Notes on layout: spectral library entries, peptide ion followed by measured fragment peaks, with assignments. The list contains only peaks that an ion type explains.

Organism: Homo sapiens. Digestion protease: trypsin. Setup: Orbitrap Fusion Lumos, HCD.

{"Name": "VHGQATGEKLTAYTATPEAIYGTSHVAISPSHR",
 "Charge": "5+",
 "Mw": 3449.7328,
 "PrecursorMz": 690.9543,
 "data": [[173.092, 7, "int. AT"], [175.119, 7, "y1"], [199.107, 13, "int. TP"], [227.102, 23, "int. PE"], [237.134, 26, "b2"], [298.139, 25, "int. PEA"], [411.223, 7, "int. PEAI"], [422.214, 5, "b4"], [493.251, 7, "b5"], [496.262, 17, "y4"], [502.274, 7, "y9^2"], [543.945, 8, "b16^3"], [583.294, 27, "y5"], [594.299, 6, "b6"], [596.313, 4, "y11^2"], [597.317, 14, "b12^2"], [607.979, 63, "y17^3"], [624.825, 22, "y12^2"], [641.661, 9, "y18^3"], [678.848, 17, "b13^2"], [679.350, 19, "y6-NH3"], [687.551, 17, "parent-NH3^5"], [687.752, 16, "parent-NH3^5 iso1"], [687.953, 7, "parent-NH3^5 iso2"], [696.377, 15, "y6"], [697.351, 6, "y13-H2O^2"], [706.356, 64, "y13^2"], [720.366, 25, "b14-H2O^2"], [720.867, 26, "b14-H2O^2 iso1"], [729.371, 18, "b14^2"], [755.885, 16, "b15-H2O^2"], [756.385, 19, "b15-H2O^2 iso1"], [762.898, 21, "y14^2"], [763.400, 21, "y14^2 iso1"], [764.890, 26, "b15^2"], [767.415, 44, "y7"], [780.362, 10, "b8"], [798.417, 40, "y15^2"], [806.409, 16, "b16-H2O^2"], [806.910, 20, "b16-H2O^2 iso1"], [815.414, 20, "b16^2"], [853.932, 5, "y16-H2O^2"], [862.938, 15, "y16^2"], [863.439, 19, "parent^4"], [866.482, 17, "y8"], [902.459, 5, "y17-H2O^2"], [902.959, 6, "y17-NH3^2"], [911.464, 100, "y17^2"], [928.460, 7, "b18^2"], [955.475, 5, "b19-NH3^2"], [963.979, 8, "b19^2"], [1003.539, 6, "y9"], [1021.537, 5, "b10"], [1090.573, 5, "y10"], [1193.623, 5, "b12"], [1248.641, 8, "y12"], [1411.705, 8, "y13"]]}
Est. probability: 99%